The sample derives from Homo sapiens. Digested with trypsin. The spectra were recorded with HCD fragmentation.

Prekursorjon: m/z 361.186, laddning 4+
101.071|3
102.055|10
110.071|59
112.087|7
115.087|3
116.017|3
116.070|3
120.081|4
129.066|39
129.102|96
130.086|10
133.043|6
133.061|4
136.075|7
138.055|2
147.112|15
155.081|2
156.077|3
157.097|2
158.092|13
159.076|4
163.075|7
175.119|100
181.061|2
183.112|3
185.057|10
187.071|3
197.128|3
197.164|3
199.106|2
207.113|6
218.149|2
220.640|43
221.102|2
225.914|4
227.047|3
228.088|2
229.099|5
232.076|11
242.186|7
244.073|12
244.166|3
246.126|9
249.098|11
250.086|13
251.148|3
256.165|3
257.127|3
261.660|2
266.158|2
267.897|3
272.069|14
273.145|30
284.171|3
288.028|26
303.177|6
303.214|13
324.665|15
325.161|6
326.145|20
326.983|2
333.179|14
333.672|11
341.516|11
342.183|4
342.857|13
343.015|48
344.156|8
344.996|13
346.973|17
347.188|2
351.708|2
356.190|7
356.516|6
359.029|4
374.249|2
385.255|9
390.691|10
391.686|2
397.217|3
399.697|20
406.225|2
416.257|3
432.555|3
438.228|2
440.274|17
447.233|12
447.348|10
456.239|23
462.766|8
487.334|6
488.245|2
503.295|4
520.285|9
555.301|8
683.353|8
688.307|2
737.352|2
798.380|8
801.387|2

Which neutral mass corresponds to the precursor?
Using (m/z − 1.00728) × 4, the mass is 1440.715 Da.

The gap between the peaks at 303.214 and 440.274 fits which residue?
The separation is 137.060, consistent with histidine (H) at residue mass 137.059.

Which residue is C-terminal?
Arginine, i.e. R.

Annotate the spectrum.
175.119 y1
303.214 y2
440.274 y3
220.640 y3(2+)
555.301 y4
683.353 y5
342.183 y5(2+)
798.380 y6
399.697 y6(2+)
456.239 y7(2+)
520.285 y8(2+)
347.188 y8(3+)
438.228 y10(3+)
158.092 y1-NH3
333.179 y5-H2O(2+)
333.672 y5-NH3(2+)
390.691 y6-H2O(2+)
447.233 y7-H2O(2+)
272.069 b2-H2O
257.127 b4-H2O(2+)
102.055 a1
101.071 imm. Q
110.071 imm. H
112.087 imm. R-NH3
133.043 imm. C(cam)

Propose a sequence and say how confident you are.
EC[+57.0215]LKLDQDHKR - 99%

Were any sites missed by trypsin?
2, located after K4 and K10.